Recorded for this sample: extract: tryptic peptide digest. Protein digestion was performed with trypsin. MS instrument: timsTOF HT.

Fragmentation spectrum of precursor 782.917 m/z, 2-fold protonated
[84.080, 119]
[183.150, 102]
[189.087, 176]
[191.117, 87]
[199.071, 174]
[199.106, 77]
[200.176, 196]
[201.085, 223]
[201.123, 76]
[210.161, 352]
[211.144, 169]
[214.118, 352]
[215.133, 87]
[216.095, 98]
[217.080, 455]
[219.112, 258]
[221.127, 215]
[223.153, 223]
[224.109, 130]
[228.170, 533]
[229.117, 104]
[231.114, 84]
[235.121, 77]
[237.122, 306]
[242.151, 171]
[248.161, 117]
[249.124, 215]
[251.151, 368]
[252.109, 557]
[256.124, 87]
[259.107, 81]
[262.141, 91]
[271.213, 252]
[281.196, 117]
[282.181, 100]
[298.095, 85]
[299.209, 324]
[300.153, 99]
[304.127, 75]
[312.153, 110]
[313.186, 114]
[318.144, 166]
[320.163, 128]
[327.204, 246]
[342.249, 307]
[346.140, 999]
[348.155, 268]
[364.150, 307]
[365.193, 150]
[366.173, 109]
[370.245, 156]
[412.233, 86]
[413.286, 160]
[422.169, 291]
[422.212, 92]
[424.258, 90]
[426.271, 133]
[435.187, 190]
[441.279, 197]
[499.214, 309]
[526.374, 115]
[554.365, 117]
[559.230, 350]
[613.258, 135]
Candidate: KVAAALVEAVNHIDD
Match confidence: confident
Modified residues: none
Formula: C68H113N19O23
Intensity explained: 39%
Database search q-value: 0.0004
Measured neutral mass: 1563.819 Da
Marked peaks: [(84.08, "K-NH3 immonium"), (200.18, "a(2)"), (210.16, "b(2)-H2O"), (211.14, "b(2)-NH3"), (214.12, "internal AAA"), (228.17, "b(2)"), (242.15, "internal VAA"), (271.21, "a(3)"), (281.20, "b(3)-H2O"), (282.18, "b(3)-NH3"), (299.21, "b(3)"), (300.15, "internal VEA"), (313.19, "internal VAAA"), (327.20, "internal AAAL"), (342.25, "a(4)"), (365.19, "internal NHI"), (370.25, "b(4)"), (413.29, "a(5)"), (422.21, "internal AVNH"), (424.26, "b(5)-NH3"), (441.28, "b(5)"), (499.21, "y(4)"), (526.37, "a(6)"), (554.37, "b(6)"), (613.26, "y(5)")]